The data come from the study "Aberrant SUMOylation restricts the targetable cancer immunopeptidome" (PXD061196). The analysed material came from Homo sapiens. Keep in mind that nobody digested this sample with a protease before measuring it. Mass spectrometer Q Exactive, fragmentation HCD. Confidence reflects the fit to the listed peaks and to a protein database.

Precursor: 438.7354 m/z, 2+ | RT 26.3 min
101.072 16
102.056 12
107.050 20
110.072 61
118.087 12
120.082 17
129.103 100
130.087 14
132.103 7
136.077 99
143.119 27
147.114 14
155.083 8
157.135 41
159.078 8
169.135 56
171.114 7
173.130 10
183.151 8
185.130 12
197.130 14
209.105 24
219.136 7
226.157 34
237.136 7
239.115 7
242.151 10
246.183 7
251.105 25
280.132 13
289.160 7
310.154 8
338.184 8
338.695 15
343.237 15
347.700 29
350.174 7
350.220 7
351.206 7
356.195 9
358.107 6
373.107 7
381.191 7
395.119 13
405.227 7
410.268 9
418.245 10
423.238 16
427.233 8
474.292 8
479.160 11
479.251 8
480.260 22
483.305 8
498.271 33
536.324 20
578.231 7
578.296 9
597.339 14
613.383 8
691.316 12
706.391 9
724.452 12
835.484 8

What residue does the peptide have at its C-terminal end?
The residue is valine (V).

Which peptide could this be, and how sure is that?
#1 (pyro)-QAPVAAHTV	almost certain, 99%

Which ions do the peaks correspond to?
[(101.072, "Imm-Q"), (110.072, "Imm-H"), (118.087, "y1"), (155.083, "a2"), (219.136, "y2"), (242.151, "internal VAA"), (280.132, "b3"), (310.154, "internal AHT"), (338.184, "y3-H2O"), (338.695, "y7-H2O 2+"), (347.700, "y7 2+"), (356.195, "y3"), (381.191, "internal AAHT"), (427.233, "y4"), (480.260, "y5-H2O"), (498.271, "y5"), (597.339, "y6")]

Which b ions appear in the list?
b3.

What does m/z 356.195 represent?
The ion y3 accounts for m/z 356.195: the last 3 residues (HTV), charge 1+.

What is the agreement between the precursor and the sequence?
The theoretical value, m/z 438.7323, yields a relative error of +7.0 ppm.